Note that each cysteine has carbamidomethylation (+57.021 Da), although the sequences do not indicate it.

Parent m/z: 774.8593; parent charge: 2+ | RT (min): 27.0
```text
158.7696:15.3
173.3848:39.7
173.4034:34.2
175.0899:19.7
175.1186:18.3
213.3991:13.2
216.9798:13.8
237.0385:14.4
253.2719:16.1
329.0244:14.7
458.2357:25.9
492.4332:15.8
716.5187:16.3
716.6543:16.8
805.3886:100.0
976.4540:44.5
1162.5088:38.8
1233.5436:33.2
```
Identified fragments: 175.1186 [y1]; 458.2357 [y4]; 805.3886 [y7]; 976.4540 [y9]; 1162.5088 [y11]; 1233.5436 [y12]; 175.0899 [a2]
Proposed sequence: MALADAGNPSYPADR - very likely
Modifications: none
Theoretical neutral mass: 1547.7038 Da
Precursor mass error: +0.1 ppm
Backbone bonds with an ion: 6 of 14
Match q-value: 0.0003
Protein: 3-oxoacyl-[acyl-carrier-protein] synthase 2 (fabF2, A0A0D8FRM2)
Location: 79-93
Taxon: Ferrimicrobium acidiphilum
Specificity: one end was not made by the enzyme
Residues the ladder does not order: M1-L3, D5-A6, G7-N8, P9-Y11, P12-D14

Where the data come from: Taxonomy: Ferrimicrobium acidiphilum DSM 19497. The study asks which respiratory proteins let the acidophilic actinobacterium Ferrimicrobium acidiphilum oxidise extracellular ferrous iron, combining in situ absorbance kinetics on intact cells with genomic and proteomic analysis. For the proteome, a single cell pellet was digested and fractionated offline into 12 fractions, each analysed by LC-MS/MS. Conditions of this sample: run type: fraction series; strain: DSM 19497; material: cells; fraction: basic reverse phase fraction 06. Protease used: trypsin. Fragmentation by HCD; spectra measured on Orbitrap Fusion.